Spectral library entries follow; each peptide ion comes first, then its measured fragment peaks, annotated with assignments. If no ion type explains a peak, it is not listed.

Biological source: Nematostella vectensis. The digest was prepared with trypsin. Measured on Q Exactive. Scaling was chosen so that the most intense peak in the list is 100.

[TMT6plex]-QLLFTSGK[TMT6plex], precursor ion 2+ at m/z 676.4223
[230.169:100] tag ion
[358.228:51] b1
[376.275:46] y1
[471.312:38] b2
[584.394:32] b3
[768.440:31] y5
[621.375:29] y4
[120.080:25] imm F
[994.607:25] y7
[881.524:18] y6
[731.463:18] b4
[433.296:17] y2
[520.326:17] y3
Probability: 0.99

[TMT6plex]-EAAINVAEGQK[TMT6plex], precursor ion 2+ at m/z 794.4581
[230.169:100] tag ion
[501.285:41] b3
[728.411:31] b5
[376.274:29] y1
[561.353:29] y3
[761.436:29] y5
[359.211:27] b1
[430.248:27] b2
[614.368:24] b4
[974.543:22] y7
[827.478:21] b6
[690.395:16] y4
[1027.558:13] b8
[860.499:12] y6
[898.515:12] b7
[1229.699:11] y10
[331.216:11] a1
[1087.626:10] y8
[1158.665:9] y9
[473.291:6] a3
[402.253:6] a2
[504.332:5] y2
[799.482:5] a6
[1212.639:5] b10
[586.374:5] a4
Probability: 0.99

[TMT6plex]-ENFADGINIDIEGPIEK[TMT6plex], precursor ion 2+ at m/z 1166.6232
[230.169:100] tag ion
[806.383:90] b5
[376.274:68] y1
[772.473:42] y5
[691.357:34] b4
[505.317:32] y2
[1526.858:29] y12
[473.253:24] b2
[620.322:24] b3
[359.211:23] b1
[1014.601:22] y7
[715.455:21] y4
[592.325:20] a3
[901.516:18] y6
[1318.635:17] b10
[1090.525:13] b8
[331.216:12] a1
[863.401:11] b6
[1129.623:9] y8
[976.490:8] b7
[228.134:8] internal-IN
[120.081:7] imm F
[487.303:6] y2-H2O
[1158.117:6] precursor-NH3++
[1356.739:6] y10
[1242.702:5] y9
Probability: 0.99